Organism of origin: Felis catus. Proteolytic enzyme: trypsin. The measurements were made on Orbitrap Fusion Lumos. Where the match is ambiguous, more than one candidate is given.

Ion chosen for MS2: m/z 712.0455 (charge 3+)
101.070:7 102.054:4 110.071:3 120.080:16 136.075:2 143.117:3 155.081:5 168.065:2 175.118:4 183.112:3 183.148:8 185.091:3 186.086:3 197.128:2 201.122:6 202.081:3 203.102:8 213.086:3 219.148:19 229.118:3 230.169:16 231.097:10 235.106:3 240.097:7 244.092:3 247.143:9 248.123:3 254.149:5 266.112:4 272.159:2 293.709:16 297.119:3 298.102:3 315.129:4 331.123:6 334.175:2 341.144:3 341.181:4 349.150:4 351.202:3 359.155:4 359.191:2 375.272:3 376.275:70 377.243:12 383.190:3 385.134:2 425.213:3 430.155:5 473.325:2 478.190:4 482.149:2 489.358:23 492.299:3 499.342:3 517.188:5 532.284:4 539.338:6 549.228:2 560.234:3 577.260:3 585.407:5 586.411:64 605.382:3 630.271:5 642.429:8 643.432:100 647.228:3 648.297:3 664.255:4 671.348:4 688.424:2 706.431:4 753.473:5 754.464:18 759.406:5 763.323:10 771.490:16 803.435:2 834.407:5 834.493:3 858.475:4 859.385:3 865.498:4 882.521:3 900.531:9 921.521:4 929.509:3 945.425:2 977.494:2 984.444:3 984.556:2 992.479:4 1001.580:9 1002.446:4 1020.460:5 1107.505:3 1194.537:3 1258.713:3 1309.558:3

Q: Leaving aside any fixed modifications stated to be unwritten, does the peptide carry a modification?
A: Yes, the following: a TMT 6/10/11-plex tag on K18.

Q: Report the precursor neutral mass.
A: 2133.115 Da, obtained as 3 × (m/z − 1.00728).

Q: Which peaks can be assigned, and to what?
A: 101.070 [imm(Q)]; 102.054 [imm(E)]; 120.080 [imm(F)]; 155.081 [int GP]; 183.112 [int LS-H2O]; 186.086 [int QG]; 201.122 [int LS]; 202.081 [int SN]; 203.102 [int TE-CO]; 213.086 [int TE-H2O]; 219.148 [a2]; 229.118 [int DL]; 230.169 [intact tag]; 231.097 [int TE]; 235.106 [int FS]; 244.092 [int NE]; 247.143 [b2]; 254.149 [int GIT-H2O]; 272.159 [int GIT]; 293.709 [y3++]; 297.119 [int NEA-H2O]; 315.129 [int NEA]; 331.123 [int SNE]; 334.175 [b3]; 341.144 [int TEQ-H2O]; 349.150 [int FSN]; 359.155 [int TEQ]; 359.191 [int SGIT]; 376.275 [y1]; 430.155 [int NEAD]; 478.190 [int FSNE]; 489.358 [y2]; 560.234 [b5-NH3]; 577.260 [b5]; 586.411 [y3]; 643.432 [y4]; 648.297 [b6]; 754.464 [y5-NH3]; 763.323 [b7]; 771.490 [y5]; 859.385 [b8-NH3]; 882.521 [y6-H2O]; 900.531 [y6]; 945.425 [b9-H2O]; 984.556 [y7-NH3]; 1001.580 [y7]; 1002.446 [b10-H2O]; 1020.460 [b10]; 1258.713 [y10]

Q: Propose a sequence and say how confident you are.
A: VFSNEADLSGITEQGPLK[+229.1629]
Certainty: 0.99

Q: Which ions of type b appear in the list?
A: b2, b3, b5, b6, b7 and b10.